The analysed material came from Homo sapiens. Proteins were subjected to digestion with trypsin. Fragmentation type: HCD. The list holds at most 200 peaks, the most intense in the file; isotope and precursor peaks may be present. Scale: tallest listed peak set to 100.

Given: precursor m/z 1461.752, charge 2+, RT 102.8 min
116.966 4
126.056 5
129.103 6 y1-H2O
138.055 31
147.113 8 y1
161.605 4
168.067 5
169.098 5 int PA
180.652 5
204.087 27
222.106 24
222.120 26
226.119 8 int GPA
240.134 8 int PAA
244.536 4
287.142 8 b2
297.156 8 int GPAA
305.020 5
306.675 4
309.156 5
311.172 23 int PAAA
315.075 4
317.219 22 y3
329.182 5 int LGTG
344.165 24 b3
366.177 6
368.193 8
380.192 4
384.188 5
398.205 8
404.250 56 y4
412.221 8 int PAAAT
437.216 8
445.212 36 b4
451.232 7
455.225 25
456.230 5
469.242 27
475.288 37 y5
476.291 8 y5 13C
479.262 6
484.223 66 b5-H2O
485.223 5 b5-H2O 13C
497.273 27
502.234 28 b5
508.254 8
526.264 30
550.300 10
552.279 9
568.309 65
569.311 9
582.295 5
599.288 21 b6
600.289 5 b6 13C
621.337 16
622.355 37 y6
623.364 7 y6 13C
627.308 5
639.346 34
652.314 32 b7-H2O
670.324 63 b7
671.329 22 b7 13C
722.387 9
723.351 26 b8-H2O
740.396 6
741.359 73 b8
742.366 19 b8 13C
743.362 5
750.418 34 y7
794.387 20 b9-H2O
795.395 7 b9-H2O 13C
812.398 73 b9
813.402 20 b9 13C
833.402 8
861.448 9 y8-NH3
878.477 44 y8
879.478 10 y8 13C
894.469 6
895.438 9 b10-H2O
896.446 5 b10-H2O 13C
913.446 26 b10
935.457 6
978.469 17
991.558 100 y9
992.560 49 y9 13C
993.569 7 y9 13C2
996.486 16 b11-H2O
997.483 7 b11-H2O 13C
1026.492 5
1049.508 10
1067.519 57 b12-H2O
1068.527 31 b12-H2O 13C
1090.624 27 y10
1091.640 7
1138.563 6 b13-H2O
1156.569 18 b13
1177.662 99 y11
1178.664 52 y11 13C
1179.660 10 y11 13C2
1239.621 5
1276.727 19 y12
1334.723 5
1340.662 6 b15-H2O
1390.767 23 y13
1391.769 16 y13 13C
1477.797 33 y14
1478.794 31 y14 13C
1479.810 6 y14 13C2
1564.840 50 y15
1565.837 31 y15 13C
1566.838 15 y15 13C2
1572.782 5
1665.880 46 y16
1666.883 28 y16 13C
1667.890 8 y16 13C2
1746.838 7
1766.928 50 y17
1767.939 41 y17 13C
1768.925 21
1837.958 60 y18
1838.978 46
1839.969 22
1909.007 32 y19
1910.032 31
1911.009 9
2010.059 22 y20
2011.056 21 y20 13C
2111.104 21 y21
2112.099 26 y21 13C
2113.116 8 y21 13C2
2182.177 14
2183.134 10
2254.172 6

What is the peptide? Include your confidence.
[Acetyl]-MLGTGPAAATTAATTSSNVSVLQQFASGLK
How sure: 99%
Alternative assignments: nothing close